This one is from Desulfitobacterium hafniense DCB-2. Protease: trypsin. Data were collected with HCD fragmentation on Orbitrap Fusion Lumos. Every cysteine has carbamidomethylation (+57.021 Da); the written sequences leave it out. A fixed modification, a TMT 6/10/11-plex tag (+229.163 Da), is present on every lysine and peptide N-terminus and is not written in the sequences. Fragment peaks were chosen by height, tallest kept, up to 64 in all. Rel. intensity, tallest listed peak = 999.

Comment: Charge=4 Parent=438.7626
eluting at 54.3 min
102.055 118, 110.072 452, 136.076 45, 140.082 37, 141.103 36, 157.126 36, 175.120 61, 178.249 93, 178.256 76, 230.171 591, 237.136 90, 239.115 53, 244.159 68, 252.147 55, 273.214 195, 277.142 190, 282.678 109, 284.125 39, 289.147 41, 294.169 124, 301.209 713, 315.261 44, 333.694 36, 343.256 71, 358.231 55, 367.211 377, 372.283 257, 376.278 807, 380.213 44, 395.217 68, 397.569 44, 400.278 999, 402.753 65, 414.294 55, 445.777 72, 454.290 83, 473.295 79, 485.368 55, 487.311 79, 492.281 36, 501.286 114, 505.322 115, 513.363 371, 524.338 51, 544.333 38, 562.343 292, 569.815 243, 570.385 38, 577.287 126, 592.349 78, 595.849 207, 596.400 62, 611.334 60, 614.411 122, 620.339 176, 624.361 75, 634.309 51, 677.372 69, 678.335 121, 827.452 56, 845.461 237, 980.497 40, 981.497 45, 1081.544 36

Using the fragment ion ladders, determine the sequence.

Precursor: m/z 438.7626; charge: 4+; neutral mass: 1751.021 Da.

y series read C-terminus first; origin at water plus a proton (19.018):
y1 376.278: +357.260 = K(+229.16)
y2 505.322: +129.044 = E
y3 562.343: +57.021 = G
y4 677.372: +115.029 = D
y6 845.461: +168.089 = a gap that fits A + P (order open)
MH+ exceeds the last y ion by 906.57, corresponding to a stretch that the mass alone does not identify

b ladder as read from the N-terminus, with a proton (1.007) as the base:
b1 301.209: +300.202 = A with the terminal +229.16
b2 400.278: +99.069 = V
b3 513.363: +113.085 = L/I
b4 614.411: +101.048 = T

Given the precursor mass, the b ion at 614.411 and the y ion at 845.461 break bonds that are 293.16 apart: a gap that fits H + R (order open)

So far the sequence reads AVLT(293.16 Da)(168.089 Da)DGEK, with masses in place of the unread parts. L is written for L/I.

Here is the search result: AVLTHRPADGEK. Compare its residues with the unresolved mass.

293.16 = HR (calculated 293.160)
168.089 = PA (calculated 168.090)
Total: 1751.010 Da calculated, 1751.021 Da from the precursor.

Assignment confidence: confident, 99%
Interpreted peaks:
| m/z | ion |
|---|---|
| 400.278 | b_2+ |
| 376.278 | y_1+ |
| 301.209 | b_1+ |
| 230.171 | intact tag |
| 110.072 | immonium H |
| 513.363 | b_3+ |
| 562.343 | y_3+ |
| 372.283 | a_2+ |
| 569.815 | y_8++ |
| 845.461 | y_6+ |
| 595.849 | b_9++ |
| 273.214 | a_1+ |
| 620.339 | y_9++ |
| 294.169 | int(HR) |
| 614.411 | b_4+ |
| 102.055 | immonium E |
| 505.322 | y_2+ |
| 501.286 | y_7++ |
| 454.290 | b_6++ |
| 487.311 | y_2-H2O+ |
| 624.361 | b_10++ |
| 445.777 | b_6-NH3++ |
| 677.372 | y_4+ |
| 395.217 | int(THR) |
| 244.159 | y_2-H2O++ |
| 596.400 | b_4-H2O+ |
| 611.334 | y_9-H2O++ |
| 827.452 | y_6-H2O+ |
| 485.368 | a_3+ |
| 239.115 | int(TH) |
| 380.213 | y_8+++ |
| 397.569 | b_9+++ |
| 284.125 | int(PAD) |
| 544.333 | y_3-H2O+ |
| 492.281 | y_7-H2O++ |